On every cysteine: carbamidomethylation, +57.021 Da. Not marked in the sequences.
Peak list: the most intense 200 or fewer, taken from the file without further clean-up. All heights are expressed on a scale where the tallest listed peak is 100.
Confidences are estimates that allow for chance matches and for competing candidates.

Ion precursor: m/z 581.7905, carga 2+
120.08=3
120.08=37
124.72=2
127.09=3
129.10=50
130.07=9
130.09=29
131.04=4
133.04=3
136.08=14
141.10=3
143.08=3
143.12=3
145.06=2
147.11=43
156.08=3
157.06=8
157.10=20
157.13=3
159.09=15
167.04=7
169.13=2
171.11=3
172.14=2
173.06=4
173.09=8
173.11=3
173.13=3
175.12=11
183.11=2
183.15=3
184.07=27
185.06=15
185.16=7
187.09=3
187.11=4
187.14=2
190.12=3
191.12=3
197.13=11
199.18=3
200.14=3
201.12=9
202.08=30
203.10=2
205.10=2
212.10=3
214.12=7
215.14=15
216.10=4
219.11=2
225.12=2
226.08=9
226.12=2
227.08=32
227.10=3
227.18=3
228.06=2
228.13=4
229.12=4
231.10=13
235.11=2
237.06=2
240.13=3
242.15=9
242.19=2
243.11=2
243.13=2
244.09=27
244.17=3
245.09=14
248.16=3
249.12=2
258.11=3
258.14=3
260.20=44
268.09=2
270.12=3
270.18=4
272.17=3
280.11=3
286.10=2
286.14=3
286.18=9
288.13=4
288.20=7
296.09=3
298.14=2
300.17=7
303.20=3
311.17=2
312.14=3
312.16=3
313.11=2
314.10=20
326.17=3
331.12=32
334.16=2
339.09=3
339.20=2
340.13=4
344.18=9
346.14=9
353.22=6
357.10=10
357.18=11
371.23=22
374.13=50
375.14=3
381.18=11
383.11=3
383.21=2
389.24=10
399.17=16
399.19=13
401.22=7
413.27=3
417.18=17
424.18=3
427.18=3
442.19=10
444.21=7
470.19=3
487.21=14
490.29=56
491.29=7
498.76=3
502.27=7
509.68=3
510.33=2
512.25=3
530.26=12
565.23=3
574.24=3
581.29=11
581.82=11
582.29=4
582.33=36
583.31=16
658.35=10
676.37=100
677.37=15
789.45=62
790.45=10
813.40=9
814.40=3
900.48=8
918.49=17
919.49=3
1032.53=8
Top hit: [Carbamyl]-SNELWTEIK
Match confidence: 90%
Elemental formula: C51H79N13O18
Calculated monoisotopic mass: 1161.5666 Da
Bond coverage: 8 of 8
Species: Homo sapiens
Residues whose order the peaks leave open: none
Annotation: {"129.10": "y1-H2O", "130.09": "y1-NH3", "131.04": "b1", "147.11": "y1", "159.09": "imm. W", "203.10": "TE-CO internal", "215.14": "EL-CO internal", "216.10": "NE-CO internal", "225.12": "EL-H2O internal", "226.08": "NE-H2O internal", "227.08": "b2-H2O", "228.06": "b2-NH3", "231.10": "TE internal", "242.19": "y2-H2O", "243.13": "EL internal", "244.09": "NE internal", "245.09": "b2", "260.20": "y2", "270.12": "WT-H2O internal", "272.17": "LW-CO internal", "288.13": "WT internal", "300.17": "LW internal", "326.17": "TEI-H2O internal", "344.18": "TEI internal", "346.14": "a3", "357.10": "b3-NH3", "357.18": "NEL internal", "371.23": "y3-H2O", "374.13": "b3", "375.14": "b3 M+1", "383.21": "LWT-H2O internal", "389.24": "y3", "399.17": "WTE-H2O internal", "401.22": "LWT internal", "417.18": "WTE internal", "470.19": "b4-NH3", "487.21": "b4", "490.29": "y4", "491.29": "y4 M+1", "530.26": "ELWT internal", "658.35": "y5-H2O", "676.37": "y5", "677.37": "y5 M+1", "789.45": "y6", "790.45": "y6 M+1", "900.48": "y7-H2O", "918.49": "y7", "919.49": "y7 M+1", "1032.53": "y8"}

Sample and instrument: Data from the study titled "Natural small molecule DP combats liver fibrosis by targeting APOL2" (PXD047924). In terms of species, the sample is from Homo sapiens. Sample details: strain: LX-2; material: hepatic stellate cells (live-cell labeling); comparison: 20 µM DP-PT probe versus 20 µM DP-PT probe plus 100 µM DP. Cleavage enzyme: trypsin. Peptides were fragmented with HCD and the spectra were recorded on Q Exactive.